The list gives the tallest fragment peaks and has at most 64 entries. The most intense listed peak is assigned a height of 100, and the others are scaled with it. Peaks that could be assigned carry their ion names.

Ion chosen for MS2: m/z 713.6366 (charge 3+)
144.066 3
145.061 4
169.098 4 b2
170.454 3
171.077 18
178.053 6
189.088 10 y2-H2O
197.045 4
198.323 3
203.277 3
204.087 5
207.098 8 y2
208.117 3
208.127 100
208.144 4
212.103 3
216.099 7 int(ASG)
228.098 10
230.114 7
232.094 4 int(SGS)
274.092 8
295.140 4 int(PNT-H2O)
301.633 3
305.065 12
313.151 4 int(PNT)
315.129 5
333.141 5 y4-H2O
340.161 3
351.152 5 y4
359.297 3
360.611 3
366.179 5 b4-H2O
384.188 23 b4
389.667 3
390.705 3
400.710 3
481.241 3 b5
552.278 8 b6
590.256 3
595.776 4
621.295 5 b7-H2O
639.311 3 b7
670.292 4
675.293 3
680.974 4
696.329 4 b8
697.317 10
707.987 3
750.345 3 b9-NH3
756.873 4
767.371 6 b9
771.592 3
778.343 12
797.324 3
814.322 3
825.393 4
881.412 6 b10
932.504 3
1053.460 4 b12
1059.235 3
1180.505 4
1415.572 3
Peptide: APNTPASGANGDGSM(ox)SQTQSGST, 99%
Elemental formula: C81H131N27O39S; Monoisotopic mass: 2137.8818 Da; Error: +2.9 ppm; Explained intensity: 29%; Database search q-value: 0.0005; Protein match: Protease 1 (P15636); Residues: 287-309; Termini: one end was not made by the enzyme; Order not fixed by the main ion series: A1-P2, N3-T4, G11-D12, G13-Q19, S20-G21, S22-T23

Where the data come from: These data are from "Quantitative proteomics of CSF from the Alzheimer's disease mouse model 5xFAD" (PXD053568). Organism(s): Mus musculus. The study tests how amyloid pathology in the 5xFAD Alzheimer's disease mouse model changes the cerebrospinal fluid proteome, using an improved CSF collection method. CSF from 7-month-old 5xFAD mice and wild-type littermates (n = 5 each) was analysed by label-free LC-MS/MS with both data-dependent and data-independent acquisition. The sample: material: cerebrospinal fluid. The peptides come from proteins digested with trypsin. Instrument: Q Exactive HF (fragmentation by HCD).